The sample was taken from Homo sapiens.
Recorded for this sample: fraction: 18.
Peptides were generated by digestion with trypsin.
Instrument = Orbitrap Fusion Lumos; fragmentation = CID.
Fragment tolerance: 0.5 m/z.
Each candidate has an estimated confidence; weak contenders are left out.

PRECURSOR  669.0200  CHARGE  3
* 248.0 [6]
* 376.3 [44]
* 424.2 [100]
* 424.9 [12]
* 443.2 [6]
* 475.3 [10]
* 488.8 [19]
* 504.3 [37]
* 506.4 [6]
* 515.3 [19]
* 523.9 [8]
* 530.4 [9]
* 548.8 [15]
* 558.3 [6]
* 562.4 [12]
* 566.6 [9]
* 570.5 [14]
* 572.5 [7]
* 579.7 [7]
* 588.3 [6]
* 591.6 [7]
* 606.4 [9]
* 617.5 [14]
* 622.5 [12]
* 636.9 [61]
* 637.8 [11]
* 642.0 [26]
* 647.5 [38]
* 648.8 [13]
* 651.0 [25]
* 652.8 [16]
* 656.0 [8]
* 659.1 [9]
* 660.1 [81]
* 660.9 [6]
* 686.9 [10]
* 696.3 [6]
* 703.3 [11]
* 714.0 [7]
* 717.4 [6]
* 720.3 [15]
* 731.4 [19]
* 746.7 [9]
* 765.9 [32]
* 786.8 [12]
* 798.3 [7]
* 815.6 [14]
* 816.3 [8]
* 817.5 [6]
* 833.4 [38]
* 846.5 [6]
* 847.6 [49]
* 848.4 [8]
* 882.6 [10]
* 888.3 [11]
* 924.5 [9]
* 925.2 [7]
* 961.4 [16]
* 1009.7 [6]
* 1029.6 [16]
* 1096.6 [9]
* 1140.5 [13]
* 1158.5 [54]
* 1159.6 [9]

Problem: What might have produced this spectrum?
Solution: (tmt)-APPASGDGFEPQM(ox)VK(tmt)
Conf.: secure

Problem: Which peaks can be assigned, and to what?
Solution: y1 = 376.3 | y5++ = 424.2 | y2 = 475.3 | y6++ = 488.8 | b9-H2O++ = 506.4 | b9++ = 515.3 | y7++ = 562.4 | b10++ = 579.7 | y3 = 622.5 | y9++ = 648.8 | y11++ = 720.3 | b13++ = 765.9 | b14++ = 815.6 | y5 = 847.6 | y5 iso1 = 848.4 | b8 = 882.6 | b9 = 1029.6 | b10 = 1158.5 | b10 iso1 = 1159.6

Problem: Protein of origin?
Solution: Trafficking protein particle complex subunit 12 (TRAPPC12, Q8WVT3), residues 167 to 181.